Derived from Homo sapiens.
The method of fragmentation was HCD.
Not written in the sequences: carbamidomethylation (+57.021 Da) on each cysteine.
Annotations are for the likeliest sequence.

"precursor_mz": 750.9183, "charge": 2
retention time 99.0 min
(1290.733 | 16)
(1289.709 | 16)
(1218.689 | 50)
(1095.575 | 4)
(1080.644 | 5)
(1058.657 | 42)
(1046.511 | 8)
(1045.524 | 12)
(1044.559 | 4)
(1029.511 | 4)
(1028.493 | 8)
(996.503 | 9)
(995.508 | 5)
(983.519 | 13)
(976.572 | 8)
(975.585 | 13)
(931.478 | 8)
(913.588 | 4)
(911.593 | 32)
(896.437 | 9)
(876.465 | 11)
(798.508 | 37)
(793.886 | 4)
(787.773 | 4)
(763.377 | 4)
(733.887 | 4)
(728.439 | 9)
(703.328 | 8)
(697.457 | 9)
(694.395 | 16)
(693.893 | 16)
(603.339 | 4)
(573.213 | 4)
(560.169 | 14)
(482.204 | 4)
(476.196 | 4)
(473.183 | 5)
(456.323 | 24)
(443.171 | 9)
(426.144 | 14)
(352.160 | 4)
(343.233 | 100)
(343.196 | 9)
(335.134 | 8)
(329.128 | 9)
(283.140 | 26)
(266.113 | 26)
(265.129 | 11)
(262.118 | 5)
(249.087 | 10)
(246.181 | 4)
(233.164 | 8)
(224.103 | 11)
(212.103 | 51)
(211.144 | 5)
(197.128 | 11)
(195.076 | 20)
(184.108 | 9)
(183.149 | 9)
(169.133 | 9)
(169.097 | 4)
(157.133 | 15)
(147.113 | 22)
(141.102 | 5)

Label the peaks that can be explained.
147.113 → y1
246.181 → y2
343.233 → y3
456.323 → y4
697.457 → y6
798.508 → y7
911.593 → y8
1058.657 → y9
1218.689 → y10
693.893 → y12 2+
212.103 → b2
283.140 → b3
443.171 → b4
703.328 → b6
195.076 → b2-NH3
265.129 → b3-H2O
266.113 → b3-NH3
426.144 → b4-NH3
573.213 → b5-NH3
1028.493 → b9-NH3
184.108 → a2
141.102 → internal PA-CO
169.097 → internal PA
169.133 → internal PV-CO
183.149 → internal LP-CO
197.128 → internal PV
211.144 → internal LP
329.128 → internal PAC
343.196 → internal ITQ
476.196 → internal PACF
694.395 → y12 2+ M+1

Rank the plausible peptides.
- NPACFITQLLPVK: 0.99

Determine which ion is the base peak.
Ion: y3. m/z: 343.233. Corresponds to the last 3 residues (PVK), charge 1+.

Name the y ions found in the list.
y1, y2, y3, y4, y6, y7, y8, y9, y10 and y12.

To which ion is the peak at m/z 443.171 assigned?
Ion: b4. m/z: 443.171. Corresponds to the first 4 residues (NPAC), charge 1+.

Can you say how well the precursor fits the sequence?
The calculated m/z is 750.9158, so the error is +3.3 ppm.